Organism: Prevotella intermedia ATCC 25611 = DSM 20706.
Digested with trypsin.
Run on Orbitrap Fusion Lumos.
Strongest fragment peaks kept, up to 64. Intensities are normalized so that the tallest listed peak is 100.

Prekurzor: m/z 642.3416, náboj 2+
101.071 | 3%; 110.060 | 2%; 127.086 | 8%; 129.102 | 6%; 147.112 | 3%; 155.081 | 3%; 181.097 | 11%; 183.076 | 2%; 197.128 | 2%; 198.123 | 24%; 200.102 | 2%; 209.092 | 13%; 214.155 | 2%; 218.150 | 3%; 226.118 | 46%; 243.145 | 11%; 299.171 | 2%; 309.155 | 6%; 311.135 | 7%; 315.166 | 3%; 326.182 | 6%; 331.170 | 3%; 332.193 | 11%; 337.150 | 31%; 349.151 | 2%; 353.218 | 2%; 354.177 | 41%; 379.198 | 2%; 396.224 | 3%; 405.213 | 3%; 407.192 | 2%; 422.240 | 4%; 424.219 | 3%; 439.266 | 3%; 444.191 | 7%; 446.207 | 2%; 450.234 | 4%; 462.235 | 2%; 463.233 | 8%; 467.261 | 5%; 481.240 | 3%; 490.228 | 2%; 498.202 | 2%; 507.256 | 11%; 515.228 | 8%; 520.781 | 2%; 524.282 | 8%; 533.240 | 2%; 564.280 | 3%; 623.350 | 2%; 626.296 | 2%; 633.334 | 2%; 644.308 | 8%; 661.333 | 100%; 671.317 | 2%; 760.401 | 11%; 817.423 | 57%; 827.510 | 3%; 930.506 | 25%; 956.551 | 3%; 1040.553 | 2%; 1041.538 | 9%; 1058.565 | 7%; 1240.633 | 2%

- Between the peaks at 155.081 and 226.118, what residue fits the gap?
  The match is alanine (A): gap 71.037, residue mass 71.037.

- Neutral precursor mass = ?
  In daltons, 1282.669, from (m/z − 1.00728) × 2.

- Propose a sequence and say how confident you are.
  (+26)-QAQIGVPTMNAK 90%

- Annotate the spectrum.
  101.071 immonium Q
127.086 a1
129.102 y1-H2O
147.112 y1
155.081 b1
197.128 int(VP)
198.123 a2
200.102 int(AQ)
209.092 b2-NH3
218.150 y2
226.118 b2
299.171 int(QIG)
315.166 y3-NH3
326.182 a3
331.170 y6²⁺
332.193 y3
337.150 b3-NH3
354.177 b3
439.266 a4
444.191 int(PTMN)
446.207 y4-NH3
450.234 b4-NH3
463.233 y4
467.261 b4
507.256 b5-NH3
515.228 int(PTMNA)
520.781 y10-H2O²⁺
524.282 b5
564.280 y5
623.350 b6
633.334 parent-H2O²⁺
644.308 y6-NH3
661.333 y6
760.401 y7
817.423 y8
930.506 y9
1040.553 y10-H2O
1041.538 y10-NH3
1058.565 y10

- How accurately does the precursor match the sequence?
  The mass error is -1.3 ppm, as the calculated m/z is 642.3425.

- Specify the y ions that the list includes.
  y1, y2, y3, y4, y5, y6, y7, y8, y9 and y10.

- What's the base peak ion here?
  At m/z 661.333 the ion is y6, which denotes the last 6 residues (PTMNAK), charge 1+.